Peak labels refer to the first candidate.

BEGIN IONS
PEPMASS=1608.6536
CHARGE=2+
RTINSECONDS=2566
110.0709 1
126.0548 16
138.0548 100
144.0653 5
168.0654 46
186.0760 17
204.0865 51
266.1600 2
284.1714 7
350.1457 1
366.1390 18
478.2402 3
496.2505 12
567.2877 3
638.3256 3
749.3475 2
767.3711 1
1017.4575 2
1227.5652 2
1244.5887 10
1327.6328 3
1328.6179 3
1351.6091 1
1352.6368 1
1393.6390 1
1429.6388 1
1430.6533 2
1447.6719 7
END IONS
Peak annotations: 110.0709 (imm H), 138.0548 (HexNAc fragment oxonium), 144.0653 (HexNAc fragment oxonium), 168.0654 (HexNAc-2H2O oxonium), 186.0760 (HexNAc-H2O oxonium), 204.0865 (HexNAc oxonium), 266.1600 (y2-H2O), 284.1714 (y2), 350.1457 (int. PDH), 366.1390 (HexHexNAc oxonium), 478.2402 (y4-H2O), 496.2505 (y4), 567.2877 (y5), 638.3256 (y6), 749.3475 (b7), 767.3711 (y7), 1017.4575 (y9), 1244.5887 (Y0), 1447.6719 (Y1)
Shortlist:
  NLSYEAAPDHK, glycosylated (about 1972 Da of glycan, composition uncertain) | 0.90
Measured neutral mass: 3215.293 Da

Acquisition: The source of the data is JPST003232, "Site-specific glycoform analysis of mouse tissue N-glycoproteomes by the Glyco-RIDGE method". Organism of origin: Mus musculus. The sample: material: kidney. The proteins were cleaved with trypsin. These spectra were measured on LTQ Orbitrap Velos.